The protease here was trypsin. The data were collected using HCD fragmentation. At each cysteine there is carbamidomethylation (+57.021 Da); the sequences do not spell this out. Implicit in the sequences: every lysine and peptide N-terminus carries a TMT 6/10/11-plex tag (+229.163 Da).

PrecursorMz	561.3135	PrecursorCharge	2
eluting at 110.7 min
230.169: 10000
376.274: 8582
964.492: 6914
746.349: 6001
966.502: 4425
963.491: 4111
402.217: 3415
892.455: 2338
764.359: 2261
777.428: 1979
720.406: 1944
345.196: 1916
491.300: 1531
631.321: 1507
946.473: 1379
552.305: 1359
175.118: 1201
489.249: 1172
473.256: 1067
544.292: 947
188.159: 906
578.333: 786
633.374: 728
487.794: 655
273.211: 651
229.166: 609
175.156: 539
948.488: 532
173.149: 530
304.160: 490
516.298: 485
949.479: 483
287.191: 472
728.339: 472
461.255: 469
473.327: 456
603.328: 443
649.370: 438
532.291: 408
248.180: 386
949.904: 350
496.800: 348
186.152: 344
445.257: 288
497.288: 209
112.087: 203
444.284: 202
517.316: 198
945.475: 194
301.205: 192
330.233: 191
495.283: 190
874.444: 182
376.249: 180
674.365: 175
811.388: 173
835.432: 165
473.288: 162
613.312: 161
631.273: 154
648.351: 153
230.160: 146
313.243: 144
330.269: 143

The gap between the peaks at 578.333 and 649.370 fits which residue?
With a residue mass of 71.037, alanine (A) matches the gap of 71.037.

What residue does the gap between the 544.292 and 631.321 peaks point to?
The gap is 87.029, which matches serine (S), residue mass 87.032.

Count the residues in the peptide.
Number of residues: 7.

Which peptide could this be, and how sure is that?
* GDAASDK, probability 0.99

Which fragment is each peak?
whole tag 230.169, b1+ 287.191, y1+ 376.274, b2+ 402.217, a3+ 445.257, b3+ 473.256, y2-H2O+ 473.288, y2+ 491.300, a4+ 516.298, b4+ 544.292, parent-H2O++ 552.305, y3+ 578.333, a5+ 603.328, b5-H2O+ 613.312, b5+ 631.321, y4+ 649.370, y5+ 720.406, b6-H2O+ 728.339, b6+ 746.349, y6+ 835.432

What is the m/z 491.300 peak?
The annotation at m/z 491.300 is y2+, which stands for the last 2 residues (DK), charge 1+.